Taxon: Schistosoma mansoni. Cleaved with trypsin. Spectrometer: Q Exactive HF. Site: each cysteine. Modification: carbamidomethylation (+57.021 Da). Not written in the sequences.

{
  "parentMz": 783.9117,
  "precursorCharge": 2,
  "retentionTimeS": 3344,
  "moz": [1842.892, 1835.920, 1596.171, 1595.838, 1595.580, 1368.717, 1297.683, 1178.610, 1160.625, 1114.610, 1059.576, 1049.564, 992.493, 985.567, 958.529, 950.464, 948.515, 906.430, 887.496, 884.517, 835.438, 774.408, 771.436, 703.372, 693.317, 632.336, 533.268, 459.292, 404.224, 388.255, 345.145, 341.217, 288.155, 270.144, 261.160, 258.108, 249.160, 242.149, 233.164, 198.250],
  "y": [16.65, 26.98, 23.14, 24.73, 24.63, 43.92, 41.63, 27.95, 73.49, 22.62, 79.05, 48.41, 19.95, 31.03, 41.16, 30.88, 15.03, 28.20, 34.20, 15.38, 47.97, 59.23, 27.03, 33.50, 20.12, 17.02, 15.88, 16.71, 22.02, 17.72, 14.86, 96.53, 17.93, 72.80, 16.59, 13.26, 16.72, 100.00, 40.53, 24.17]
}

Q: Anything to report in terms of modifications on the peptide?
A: Yes: oxidation on M7.

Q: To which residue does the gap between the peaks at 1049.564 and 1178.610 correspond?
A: The residue matching the gap of 129.046 is glutamate (E), residue mass 129.043.

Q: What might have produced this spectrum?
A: FLQETLM(ox)QTAGALK - very strong

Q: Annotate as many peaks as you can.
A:
| m/z | ion |
|---|---|
| 388.26 | y4 |
| 459.29 | y5 +A |
| 835.44 | y8 +M(ox)QT |
| 948.52 | y9 +L |
| 1049.56 | y10 +T |
| 1178.61 | y11 +E |
| 261.16 | b2 +FL |
| 771.44 | y8-64 |
| 884.52 | y9-64 |
| 985.57 | y10-64 |
| 1114.61 | y11-64 |
| 233.16 | a2 |
Probable co-eluting peptide: SSLYGPTEM(ox)AHTTAIAAVEAASR [z=3] - b3 288.16, y4 404.22, y5 533.27, y6 632.34, y7 703.37, y8 774.41, y9 887.50, y10 958.53, y11 1059.58, y12 1160.63, y13 1297.68, y14 1368.72, y18 1842.89